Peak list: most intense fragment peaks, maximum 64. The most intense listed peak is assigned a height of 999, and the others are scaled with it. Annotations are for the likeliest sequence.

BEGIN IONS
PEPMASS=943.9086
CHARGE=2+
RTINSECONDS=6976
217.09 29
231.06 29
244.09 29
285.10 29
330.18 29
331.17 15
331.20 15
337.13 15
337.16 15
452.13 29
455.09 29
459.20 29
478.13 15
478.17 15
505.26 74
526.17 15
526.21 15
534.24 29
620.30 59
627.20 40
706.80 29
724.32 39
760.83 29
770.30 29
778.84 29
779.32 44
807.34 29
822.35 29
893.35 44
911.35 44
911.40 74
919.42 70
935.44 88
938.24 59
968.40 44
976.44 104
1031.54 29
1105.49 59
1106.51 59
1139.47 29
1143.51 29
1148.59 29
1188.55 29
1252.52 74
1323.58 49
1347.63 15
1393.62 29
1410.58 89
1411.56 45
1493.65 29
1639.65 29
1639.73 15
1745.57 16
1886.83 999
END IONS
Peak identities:
y5	505.26
y9	919.42
y10	976.44
y11	1105.49
y12	1252.52
y14	1410.58
y15(2+)	779.32
b8	911.40
b9	968.40
b11	1139.47
b16	1639.65
y15-CH4SO	1493.65
b8-H2O	893.35
Ranked matches:
#1 TDIFSAM(ox)EGGNQDGAETK: high, 99%
Formula: C76H119N21O33S; Calculated mass: 1885.8000 Da; Cleavages seen: 9 of 17; Stretches of unproven order: T1-I3, S5-A6, G10-N11, Q12-D13, G14-E16, T17-K18

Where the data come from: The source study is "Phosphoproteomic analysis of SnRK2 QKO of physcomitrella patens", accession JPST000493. The study looks for phosphoproteins that act downstream of SnRK2 protein kinases in abscisic acid (ABA) signalling in the moss Physcomitrella patens. Phosphoproteomes of a SnRK2 quadruple knockout mutant were measured by label-free LC-MS/MS, presumably alongside wild type. enzyme=trypsin. The measurements were made on TripleTOF 5600.